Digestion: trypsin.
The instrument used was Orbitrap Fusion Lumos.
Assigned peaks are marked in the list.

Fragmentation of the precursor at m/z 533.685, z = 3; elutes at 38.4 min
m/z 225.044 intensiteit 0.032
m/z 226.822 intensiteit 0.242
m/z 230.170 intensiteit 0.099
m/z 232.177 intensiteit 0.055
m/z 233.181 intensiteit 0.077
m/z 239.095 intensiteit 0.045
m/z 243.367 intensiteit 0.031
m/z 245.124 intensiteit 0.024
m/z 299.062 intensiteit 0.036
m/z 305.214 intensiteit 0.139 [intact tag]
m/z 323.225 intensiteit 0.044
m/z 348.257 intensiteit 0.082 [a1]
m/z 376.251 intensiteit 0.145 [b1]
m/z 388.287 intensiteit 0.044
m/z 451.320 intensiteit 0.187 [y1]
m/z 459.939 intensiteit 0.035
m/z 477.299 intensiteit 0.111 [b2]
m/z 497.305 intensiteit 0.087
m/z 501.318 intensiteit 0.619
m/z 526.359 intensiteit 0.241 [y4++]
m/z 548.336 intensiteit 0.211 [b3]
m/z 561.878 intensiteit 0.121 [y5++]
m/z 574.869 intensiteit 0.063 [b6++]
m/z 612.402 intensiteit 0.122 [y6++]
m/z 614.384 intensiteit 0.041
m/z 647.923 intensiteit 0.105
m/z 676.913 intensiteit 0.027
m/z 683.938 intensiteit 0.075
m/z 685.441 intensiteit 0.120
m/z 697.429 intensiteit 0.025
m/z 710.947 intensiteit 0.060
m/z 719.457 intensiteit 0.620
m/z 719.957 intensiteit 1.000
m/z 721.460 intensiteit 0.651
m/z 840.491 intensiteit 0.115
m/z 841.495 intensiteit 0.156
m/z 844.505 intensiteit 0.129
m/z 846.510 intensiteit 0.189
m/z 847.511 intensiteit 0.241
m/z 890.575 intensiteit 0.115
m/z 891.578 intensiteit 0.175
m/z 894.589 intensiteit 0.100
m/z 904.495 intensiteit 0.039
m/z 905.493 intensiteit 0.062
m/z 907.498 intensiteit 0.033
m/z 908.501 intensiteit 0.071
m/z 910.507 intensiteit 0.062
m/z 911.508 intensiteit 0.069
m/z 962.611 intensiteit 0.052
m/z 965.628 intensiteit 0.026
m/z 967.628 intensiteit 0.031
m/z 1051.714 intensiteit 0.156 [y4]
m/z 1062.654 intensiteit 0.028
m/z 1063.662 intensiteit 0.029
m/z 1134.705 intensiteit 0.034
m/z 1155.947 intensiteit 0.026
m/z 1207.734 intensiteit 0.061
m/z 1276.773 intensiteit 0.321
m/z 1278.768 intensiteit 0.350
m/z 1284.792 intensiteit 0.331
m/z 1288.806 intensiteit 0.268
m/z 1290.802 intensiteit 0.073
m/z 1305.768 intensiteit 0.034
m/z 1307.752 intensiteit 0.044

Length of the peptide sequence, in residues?
Its length is 7 residues.

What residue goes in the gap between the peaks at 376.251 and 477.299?
Spacing 101.048 -> threonine (T), residue mass 101.048.

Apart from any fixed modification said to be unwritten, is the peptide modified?
Yes; a TMTpro tag on the N-terminus, a TMTpro tag on K6 and a TMTpro tag on K7.

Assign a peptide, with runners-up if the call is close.
[+304.2071]-ATAPAK[+304.2071]K[+304.2071] [90%]

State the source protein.
2-oxoisovalerate dehydrogenase subunit alpha (Bd0972, Q6MP90), residues 37 to 43.

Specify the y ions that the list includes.
y1, y4, y5 and y6.